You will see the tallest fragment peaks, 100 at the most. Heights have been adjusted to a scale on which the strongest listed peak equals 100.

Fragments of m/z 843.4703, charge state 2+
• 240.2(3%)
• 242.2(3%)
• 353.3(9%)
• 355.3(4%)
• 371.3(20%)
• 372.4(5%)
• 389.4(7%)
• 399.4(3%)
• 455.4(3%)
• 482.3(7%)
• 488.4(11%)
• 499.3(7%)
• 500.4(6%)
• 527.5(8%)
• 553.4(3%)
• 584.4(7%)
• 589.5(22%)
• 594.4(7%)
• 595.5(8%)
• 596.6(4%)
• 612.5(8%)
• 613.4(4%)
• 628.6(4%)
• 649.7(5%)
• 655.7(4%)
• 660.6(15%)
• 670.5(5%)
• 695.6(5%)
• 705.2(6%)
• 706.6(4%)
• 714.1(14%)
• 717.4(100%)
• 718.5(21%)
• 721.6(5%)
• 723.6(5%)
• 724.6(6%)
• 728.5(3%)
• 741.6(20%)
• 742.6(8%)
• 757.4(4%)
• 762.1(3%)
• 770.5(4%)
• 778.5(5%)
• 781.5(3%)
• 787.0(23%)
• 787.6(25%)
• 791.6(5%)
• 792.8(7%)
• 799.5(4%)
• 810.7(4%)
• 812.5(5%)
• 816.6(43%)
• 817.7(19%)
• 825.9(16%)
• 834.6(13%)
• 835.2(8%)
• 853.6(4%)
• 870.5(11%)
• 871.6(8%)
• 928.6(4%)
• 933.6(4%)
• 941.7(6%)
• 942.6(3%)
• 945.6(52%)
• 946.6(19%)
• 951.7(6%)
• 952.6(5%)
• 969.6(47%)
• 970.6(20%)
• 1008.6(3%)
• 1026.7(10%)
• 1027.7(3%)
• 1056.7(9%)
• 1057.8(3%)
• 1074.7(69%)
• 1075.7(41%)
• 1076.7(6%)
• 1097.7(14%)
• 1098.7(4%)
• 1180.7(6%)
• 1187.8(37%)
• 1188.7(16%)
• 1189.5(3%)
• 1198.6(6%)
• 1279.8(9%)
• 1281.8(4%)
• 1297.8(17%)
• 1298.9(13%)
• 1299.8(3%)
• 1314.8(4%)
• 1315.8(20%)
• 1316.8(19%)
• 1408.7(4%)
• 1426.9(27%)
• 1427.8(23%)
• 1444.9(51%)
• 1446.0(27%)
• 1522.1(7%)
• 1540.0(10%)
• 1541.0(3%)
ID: LKEQLEEVGATVEIK [0.50]; LKEQLEEVGATVELK [0.50]
I/L variants: identical fragment masses.
Peak labels for the first candidate: [(353.3, "b3-18"), (371.3, "b3"), (389.4, "y3"), (482.3, "b4-17"), (488.4, "y4"), (499.3, "b4"), (584.4, "a5"), (589.5, "y5"), (595.5, "b5-17"), (612.5, "b5"), (613.4, "b5 isotope"), (660.6, "y6"), (714.1, "b13^2+ or y13-18^2+"), (717.4, "y7"), (718.5, "y7 isotope"), (724.6, "b6-17"), (741.6, "b6"), (742.6, "b6 isotope"), (787.0, "y14^2+"), (799.5, "y8-17"), (816.6, "y8"), (817.7, "y8 isotope"), (834.6, "precursor-18^2+"), (853.6, "b7-17"), (870.5, "b7"), (928.6, "y9-17"), (941.7, "a8"), (945.6, "y9"), (946.6, "y9 isotope"), (951.7, "b8-18"), (969.6, "b8"), (970.6, "b8 isotope"), (1008.6, "b9-18"), (1026.7, "b9"), (1027.7, "b9 isotope"), (1056.7, "y10-18"), (1057.8, "y10-18 isotope"), (1074.7, "y10"), (1075.7, "y10 isotope"), (1097.7, "b10"), (1098.7, "b10 isotope"), (1180.7, "b11-18"), (1187.8, "y11"), (1188.7, "y11 isotope"), (1198.6, "b11"), (1279.8, "b12-18"), (1297.8, "b12"), (1298.9, "b12 isotope"), (1315.8, "y12"), (1316.8, "y12 isotope"), (1426.9, "b13"), (1444.9, "y13"), (1446.0, "y13 isotope"), (1540.0, "b14"), (1541.0, "b14 isotope")]

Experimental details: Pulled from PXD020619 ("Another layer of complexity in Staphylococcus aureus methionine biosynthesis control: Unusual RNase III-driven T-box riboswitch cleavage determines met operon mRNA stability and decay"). The sample originates from Staphylococcus aureus subsp. aureus str. Newman. Proteins were proteolysed with trypsin. Peptide fragmentation: CID. Fragment masses are of low resolution, good to about 0.5 m/z.